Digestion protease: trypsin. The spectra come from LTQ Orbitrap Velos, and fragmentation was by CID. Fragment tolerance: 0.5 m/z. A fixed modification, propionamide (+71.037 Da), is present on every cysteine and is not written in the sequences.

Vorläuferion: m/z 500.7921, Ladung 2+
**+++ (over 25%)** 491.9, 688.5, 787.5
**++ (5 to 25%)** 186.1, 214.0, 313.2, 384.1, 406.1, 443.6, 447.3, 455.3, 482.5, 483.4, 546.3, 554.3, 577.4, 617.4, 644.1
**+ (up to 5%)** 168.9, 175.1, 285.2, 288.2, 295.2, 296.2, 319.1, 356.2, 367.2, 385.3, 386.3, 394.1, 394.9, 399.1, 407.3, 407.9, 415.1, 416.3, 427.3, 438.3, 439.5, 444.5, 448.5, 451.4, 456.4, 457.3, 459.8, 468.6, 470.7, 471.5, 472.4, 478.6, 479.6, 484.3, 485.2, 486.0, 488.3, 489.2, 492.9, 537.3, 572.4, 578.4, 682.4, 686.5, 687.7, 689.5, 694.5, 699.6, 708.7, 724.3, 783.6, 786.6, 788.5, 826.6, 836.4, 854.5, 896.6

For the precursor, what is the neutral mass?
Multiplying (m/z − 1.00728) by 2 gives a neutral mass of 999.570 Da.

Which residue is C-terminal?
Lysine, K.

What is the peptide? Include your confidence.
1) NVVAAVQTAK | high

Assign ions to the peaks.
- a2, 186.1
- b2, 214.0
- b3, 313.2
- y3, 319.1
- b4, 384.1
- b4 13C, 385.3
- y4, 447.3
- b5, 455.3
- b5 13C, 456.4
- p-H2O 2+, 491.9
- y5, 546.3
- b6, 554.3
- y6, 617.4
- b7, 682.4
- y7, 688.5
- y7 13C, 689.5
- y8, 787.5
- y8 13C, 788.5
- b9, 854.5

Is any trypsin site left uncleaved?
No missed sites.

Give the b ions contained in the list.
b2, b3, b4, b5, b6, b7 and b9.